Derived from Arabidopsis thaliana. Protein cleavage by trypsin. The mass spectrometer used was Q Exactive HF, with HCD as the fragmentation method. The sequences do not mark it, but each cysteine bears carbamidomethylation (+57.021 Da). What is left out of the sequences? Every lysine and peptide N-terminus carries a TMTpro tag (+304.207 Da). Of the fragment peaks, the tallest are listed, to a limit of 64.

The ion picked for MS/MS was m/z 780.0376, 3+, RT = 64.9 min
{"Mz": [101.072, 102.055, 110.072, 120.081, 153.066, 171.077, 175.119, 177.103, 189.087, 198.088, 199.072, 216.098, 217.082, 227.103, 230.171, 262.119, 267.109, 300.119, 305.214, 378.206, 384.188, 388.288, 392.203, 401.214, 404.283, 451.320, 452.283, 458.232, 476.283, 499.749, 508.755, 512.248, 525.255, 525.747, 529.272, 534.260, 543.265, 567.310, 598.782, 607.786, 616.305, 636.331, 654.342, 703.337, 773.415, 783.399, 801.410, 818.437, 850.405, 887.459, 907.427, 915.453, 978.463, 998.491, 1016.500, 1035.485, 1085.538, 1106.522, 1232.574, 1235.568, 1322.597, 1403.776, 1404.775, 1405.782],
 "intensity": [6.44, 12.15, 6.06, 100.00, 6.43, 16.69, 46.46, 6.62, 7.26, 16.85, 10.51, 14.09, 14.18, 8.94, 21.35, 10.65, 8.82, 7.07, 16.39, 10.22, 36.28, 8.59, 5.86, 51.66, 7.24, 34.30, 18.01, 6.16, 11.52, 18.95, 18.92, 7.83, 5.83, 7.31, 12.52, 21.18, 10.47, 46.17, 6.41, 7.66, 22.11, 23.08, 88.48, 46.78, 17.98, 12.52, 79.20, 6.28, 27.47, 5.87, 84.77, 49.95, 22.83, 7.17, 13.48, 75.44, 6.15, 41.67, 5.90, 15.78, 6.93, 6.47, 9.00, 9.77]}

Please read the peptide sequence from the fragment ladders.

From precursor m/z 780.0376 and charge 3+, the neutral mass comes to 2337.091 Da.

y ions, from the C-terminus, starting at water plus a proton (19.018):
y1 175.119: +156.101 = R
y3 401.214: +226.095 = a gap (could be E + P, in either order)
y4 529.272: +128.058 = Q
y5 616.305: +87.033 = S
y6 703.337: +87.032 = S
y7 850.405: +147.068 = F
y8 907.427: +57.022 = G
y9 978.463: +71.036 = A
y10 1035.485: +57.022 = G
y11 1106.522: +71.037 = A
y12 1235.568: +129.046 = E
y13 1322.597: +87.029 = S
End of the y ladder to MH+: 1015.50 = a gap that this step does not resolve

b fragments, read from the N-terminus, starting with one proton (1.007):
b1 452.283: +451.276 = F with the terminal +304.21
b2 567.310: +115.027 = D
b3 654.342: +87.032 = S
b4 801.410: +147.068 = F
b5 915.453: +114.043 = N
b6 1016.500: +101.047 = T
b8 1232.574: +216.074 = a gap (could be D + T, or E + S, in either order)

The steps fix FDSFNTSEAGAGFSSQ{226.095}R, where a mass stands for residues that they leave open.

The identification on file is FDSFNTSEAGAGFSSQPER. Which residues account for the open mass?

The gap of 226.095 is PE, calculated 226.095.
The whole peptide comes to 2337.083 Da, against 2337.091 measured.

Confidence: near certain
Ions assigned:
mz,ion
101.072,imm Q
102.055,imm E
120.081,imm F
171.077,int(TS-H2O)
175.119,y1
189.087,int(TS)
198.088,int(NT-H2O)
199.072,int(SE-H2O)
216.098,int(NT)
217.082,int(SE)
227.103,int(PE)
262.119,int(FN)
305.214,intact tag
384.188,y3-NH3
401.214,y3
452.283,b1
512.248,y4-NH3
529.272,y4
567.310,b2
616.305,y5
636.331,b3-H2O
654.342,b3
703.337,y6
773.415,a4
783.399,b4-H2O
801.410,b4
850.405,y7
887.459,a5
907.427,y8
915.453,b5
978.463,y9
998.491,b6-H2O
1016.500,b6
1035.485,y10
1106.522,y11
1232.574,b8
1235.568,y12
1322.597,y13